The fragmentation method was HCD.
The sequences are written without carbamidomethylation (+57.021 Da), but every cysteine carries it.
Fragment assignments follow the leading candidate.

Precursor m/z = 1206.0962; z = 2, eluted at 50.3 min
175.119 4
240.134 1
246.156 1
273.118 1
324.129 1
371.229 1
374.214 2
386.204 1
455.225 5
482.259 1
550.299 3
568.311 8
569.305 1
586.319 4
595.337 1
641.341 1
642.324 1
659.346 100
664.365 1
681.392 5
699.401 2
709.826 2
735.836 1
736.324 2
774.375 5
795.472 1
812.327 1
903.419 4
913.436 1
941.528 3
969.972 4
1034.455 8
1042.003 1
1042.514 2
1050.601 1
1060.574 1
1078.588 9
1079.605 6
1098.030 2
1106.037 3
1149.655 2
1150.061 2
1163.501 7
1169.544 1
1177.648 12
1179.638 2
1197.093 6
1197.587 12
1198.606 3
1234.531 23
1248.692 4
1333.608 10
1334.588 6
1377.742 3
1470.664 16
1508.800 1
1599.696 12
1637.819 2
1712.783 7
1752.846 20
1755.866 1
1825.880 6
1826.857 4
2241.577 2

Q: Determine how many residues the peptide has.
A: A total of 23 residues.

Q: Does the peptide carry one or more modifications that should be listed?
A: The answer is no.

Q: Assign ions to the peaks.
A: 175.119: y1, 246.156: y2, 374.214: y4, 659.346: y7, 774.375: y8, 903.419: y9, 1034.455: y10, 1163.501: y11, 1234.531: y12, 1333.608: y13, 1470.664: y14, 735.836: y14^2, 1599.696: y15, 1712.783: y16, 1825.880: y17, 913.436: y17^2, 969.972: y18^2, 1042.003: y20^2, 1106.037: y21^2, 386.204: b4, 586.319: b6, 699.401: b7, 941.528: b9, 1078.588: b10, 1177.648: b11, 1248.692: b12, 1377.742: b13, 1637.819: b15, 1752.846: b16, 641.341: y7-H2O, 642.324: y7-NH3, 455.225: b5-H2O, 568.311: b6-H2O, 681.392: b7-H2O, 1060.574: b10-H2O, 1149.655: a11, 1197.093: precursor-H2O^2, 1197.587: precursor-NH3^2, 273.118: int(SQG), 371.229: int(GSIL)

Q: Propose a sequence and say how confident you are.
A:
  LSQGSILLEHVAEMEDPSTGAAR, confident, 99%

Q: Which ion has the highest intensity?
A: Assignment for m/z 659.346: y7, i.e. the last 7 residues (PSTGAAR), charge 1+.

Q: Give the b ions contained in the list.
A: b4, b6, b7, b9, b10, b11, b12, b13, b15 and b16.

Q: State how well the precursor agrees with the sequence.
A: The mass error is -0.8 ppm, as the calculated m/z is 1206.0972.